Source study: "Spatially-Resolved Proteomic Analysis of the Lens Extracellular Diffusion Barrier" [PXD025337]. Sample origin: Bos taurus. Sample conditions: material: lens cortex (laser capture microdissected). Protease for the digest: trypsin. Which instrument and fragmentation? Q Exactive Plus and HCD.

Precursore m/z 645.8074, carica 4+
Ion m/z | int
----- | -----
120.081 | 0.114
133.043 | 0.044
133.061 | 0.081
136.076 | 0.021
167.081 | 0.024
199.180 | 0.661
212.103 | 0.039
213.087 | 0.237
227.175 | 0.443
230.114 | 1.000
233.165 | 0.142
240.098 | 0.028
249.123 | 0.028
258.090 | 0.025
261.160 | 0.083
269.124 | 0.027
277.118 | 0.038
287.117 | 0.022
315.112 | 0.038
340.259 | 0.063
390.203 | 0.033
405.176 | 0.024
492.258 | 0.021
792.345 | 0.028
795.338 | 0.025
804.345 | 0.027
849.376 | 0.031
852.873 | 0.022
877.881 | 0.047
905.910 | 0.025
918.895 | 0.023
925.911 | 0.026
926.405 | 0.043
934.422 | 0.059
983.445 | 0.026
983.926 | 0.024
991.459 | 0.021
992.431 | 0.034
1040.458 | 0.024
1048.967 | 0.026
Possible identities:
* IIIFEQENFQGHSHELNGPC[Carbamidomethyl]PN (prob. 0.60)
Precursor neutral mass: 2579.200 Da
Assigned peaks: 133.06 -> y1+; 230.11 -> y2+; 918.90 -> y16++; 227.18 -> b2+; 340.26 -> b3+; 212.10 -> y2-H2O+; 213.09 -> y2-NH3+; 199.18 -> a2+; 233.17 -> internal IF-CO; 249.12 -> internal FE-CO; 258.09 -> internal PC[Carbamidomethyl]; 261.16 -> internal IF; 269.12 -> internal NGP; 277.12 -> internal FE; 315.11 -> internal GPC[Carbamidomethyl]; 390.20 -> internal IFE; 405.18 -> internal FEQ; 120.08 -> F immonium; 133.04 -> C(cam) immonium